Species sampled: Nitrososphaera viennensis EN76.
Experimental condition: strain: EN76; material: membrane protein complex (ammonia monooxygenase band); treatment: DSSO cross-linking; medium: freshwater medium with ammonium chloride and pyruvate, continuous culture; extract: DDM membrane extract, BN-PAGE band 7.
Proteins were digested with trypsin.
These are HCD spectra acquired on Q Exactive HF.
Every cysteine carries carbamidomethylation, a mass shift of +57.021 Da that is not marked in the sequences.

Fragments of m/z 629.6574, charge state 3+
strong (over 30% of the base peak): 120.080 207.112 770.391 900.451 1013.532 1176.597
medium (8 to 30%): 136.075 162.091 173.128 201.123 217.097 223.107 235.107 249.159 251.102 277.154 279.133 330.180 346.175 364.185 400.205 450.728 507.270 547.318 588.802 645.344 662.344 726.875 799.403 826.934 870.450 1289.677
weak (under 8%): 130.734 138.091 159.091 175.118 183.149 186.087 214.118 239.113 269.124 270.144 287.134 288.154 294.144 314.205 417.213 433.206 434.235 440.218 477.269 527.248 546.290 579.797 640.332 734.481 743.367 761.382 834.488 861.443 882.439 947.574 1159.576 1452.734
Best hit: FSLSYIYITHDLSTAR
Estimated confidence: high
Monoisotopic mass: 1885.9574 Da
Intensity explained: 90%
Bonds covered: 13 of 15
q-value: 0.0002
Observed mass: 1885.950 Da
Explained peaks:
120.08	imm F
900.45	y8
1176.60	y10
207.11	a2
770.39	y13^2
1013.53	y9
136.08	imm Y
235.11	b2
799.40	y7
588.80	y10^2
826.93	y14^2
249.16	int(YI-CO)
547.32	y5
662.34	y6
645.34	y11^2
201.12	int(SL)
726.88	y12^2
173.13	int(SL-CO)
870.45	y15^2
364.19	int(LSY)
251.10	int(SY)
277.15	int(YI)
400.21	y7^2
223.11	int(SY-CO)
330.18	b3-H2O
346.18	int(LSY-H2O)
450.73	y8^2
217.10	b2-H2O
1289.68	y11
507.27	y9^2
434.24	y4
527.25	int(SYIY)
175.12	y1
288.15	int(SLS)
270.14	int(SLS-H2O)
761.38	y13-H2O^2
417.21	b4-H2O
440.22	int(YIY)
477.27	int(LSYI)
579.80	y10-H2O^2
239.11	int(TH)
1159.58	y10-NH3
861.44	y15-H2O^2
882.44	y8-H2O
1452.73	y12